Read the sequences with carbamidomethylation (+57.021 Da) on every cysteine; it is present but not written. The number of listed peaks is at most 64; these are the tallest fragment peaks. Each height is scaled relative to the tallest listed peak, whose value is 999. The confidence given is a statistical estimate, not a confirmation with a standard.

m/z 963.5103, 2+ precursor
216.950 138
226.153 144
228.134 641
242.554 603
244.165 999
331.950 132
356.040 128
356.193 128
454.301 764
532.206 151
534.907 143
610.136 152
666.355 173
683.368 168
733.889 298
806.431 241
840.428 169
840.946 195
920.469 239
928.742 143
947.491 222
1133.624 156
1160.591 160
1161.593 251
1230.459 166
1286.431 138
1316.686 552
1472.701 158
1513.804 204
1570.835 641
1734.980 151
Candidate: VQQGPVGVNVTYGGDPIPK picked at isotope +1
Certainty: 90%
Share of listed intensity explained: 51%
Cleavages seen: 9 of 18
Order not fixed by the main ion series: V1-Q2, G4-V6, N9-V10, T11-Y12, G13-D15, P16-I17, P18-K19
Marked peaks:
244.17 y2 +PK
454.30 y4 +PI
683.37 y7 +GGD
947.49 y9 +TY
1160.59 y11 +NV
1316.69 y13 +GV
228.13 b2 +VQ
356.19 b3 +Q
666.36 b7
226.15 y2-H2O
840.43 y17-H2O^2
1161.59 y11 isotope

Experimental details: Origin (species): Homo sapiens. Experimental condition: strain: HCA2-hTert; material: primary fibroblasts; genotype: wild type; treatment: heavy SILAC labeling (13C6 Arg, 13C6 Lys); time: 4 days of labeling; medium: SILAC MEM with 15% dialyzed FBS; setting: confluent quiescent culture; fraction: 8. How were the ions fragmented? By HCD.